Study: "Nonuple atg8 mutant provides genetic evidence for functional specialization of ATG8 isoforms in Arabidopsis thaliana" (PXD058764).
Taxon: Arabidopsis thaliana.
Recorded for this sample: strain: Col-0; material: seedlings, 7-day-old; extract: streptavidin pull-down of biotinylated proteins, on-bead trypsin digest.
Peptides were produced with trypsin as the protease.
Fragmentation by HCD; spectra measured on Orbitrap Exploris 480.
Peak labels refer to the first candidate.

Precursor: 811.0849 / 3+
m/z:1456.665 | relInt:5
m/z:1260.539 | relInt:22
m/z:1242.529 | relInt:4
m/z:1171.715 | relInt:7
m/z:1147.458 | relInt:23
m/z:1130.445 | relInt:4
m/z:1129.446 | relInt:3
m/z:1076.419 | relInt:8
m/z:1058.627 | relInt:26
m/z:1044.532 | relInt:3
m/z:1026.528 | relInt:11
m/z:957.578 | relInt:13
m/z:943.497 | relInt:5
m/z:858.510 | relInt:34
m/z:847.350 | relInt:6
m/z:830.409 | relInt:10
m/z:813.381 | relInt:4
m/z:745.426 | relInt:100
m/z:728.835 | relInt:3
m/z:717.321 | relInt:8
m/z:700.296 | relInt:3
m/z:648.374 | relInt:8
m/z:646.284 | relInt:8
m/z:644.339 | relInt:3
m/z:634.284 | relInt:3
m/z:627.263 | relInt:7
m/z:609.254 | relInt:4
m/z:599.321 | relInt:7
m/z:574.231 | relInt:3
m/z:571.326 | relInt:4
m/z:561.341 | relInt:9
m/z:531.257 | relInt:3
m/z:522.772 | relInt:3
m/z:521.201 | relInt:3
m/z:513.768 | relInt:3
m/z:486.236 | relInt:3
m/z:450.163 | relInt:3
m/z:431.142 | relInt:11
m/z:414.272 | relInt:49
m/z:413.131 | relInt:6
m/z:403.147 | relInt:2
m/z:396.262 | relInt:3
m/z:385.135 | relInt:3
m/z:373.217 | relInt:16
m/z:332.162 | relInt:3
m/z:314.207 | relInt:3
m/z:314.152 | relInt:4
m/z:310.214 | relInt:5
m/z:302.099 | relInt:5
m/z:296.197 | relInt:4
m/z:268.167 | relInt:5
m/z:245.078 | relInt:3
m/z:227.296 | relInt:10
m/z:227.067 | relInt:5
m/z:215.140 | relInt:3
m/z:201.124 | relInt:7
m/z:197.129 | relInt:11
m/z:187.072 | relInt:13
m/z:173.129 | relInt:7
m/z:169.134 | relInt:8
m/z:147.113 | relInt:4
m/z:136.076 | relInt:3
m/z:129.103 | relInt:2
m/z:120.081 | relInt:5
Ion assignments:
| m/z | ion |
|---|---|
| 120.081 | imm. F |
| 129.103 | y(1)-H2O |
| 136.076 | imm. Y |
| 147.113 | y(1) |
| 169.134 | internal PV-CO |
| 173.129 | internal TV-CO |
| 187.072 | internal GE |
| 197.129 | internal PV |
| 201.124 | internal TV |
| 215.140 | internal IT |
| 227.067 | b(2)-H2O |
| 245.078 | b(2) |
| 268.167 | internal PGI |
| 296.197 | internal ITV-H2O |
| 302.099 | b(3) |
| 310.214 | internal VLP |
| 314.152 | internal PSF-H2O |
| 314.207 | internal ITV |
| 332.162 | internal PSF |
| 373.217 | y(7)²⁺ |
| 396.262 | y(4)-H2O |
| 403.147 | a(4) |
| 413.131 | b(4)-H2O |
| 414.272 | y(4) |
| 431.142 | b(4) |
| 450.163 | internal GYND |
| 486.236 | internal PSFPG |
| 531.257 | internal PVGYN |
| 561.341 | y(5) |
| 599.321 | internal PSFPGI |
| 609.254 | b(6)-H2O |
| 627.263 | b(6) |
| 646.284 | internal PVGYND |
| 648.374 | y(6) |
| 745.426 | y(7) |
| 847.350 | b(8) |
| 858.510 | y(8) |
| 957.578 | y(9) |
| 1058.627 | y(10) |
| 1076.419 | b(10) |
| 1129.446 | b(11)-H2O |
| 1147.458 | b(11) |
| 1171.715 | y(11) |
| 1242.529 | b(12)-H2O |
| 1260.539 | b(12) |
| 1456.665 | b(14)-H2O |
Potential peptides:
1. EDGEPVGYNDALITVLPSFPGIK - 99%
Formula: C111H171N25O36; Theoretical neutral mass: 2430.2319 Da; Error: +0.4 ppm; Matched intensity: 85%; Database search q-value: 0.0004; Stretches of unproven order: E1-D2, P5-V6, G7-Y8, N9-D10, P20-I22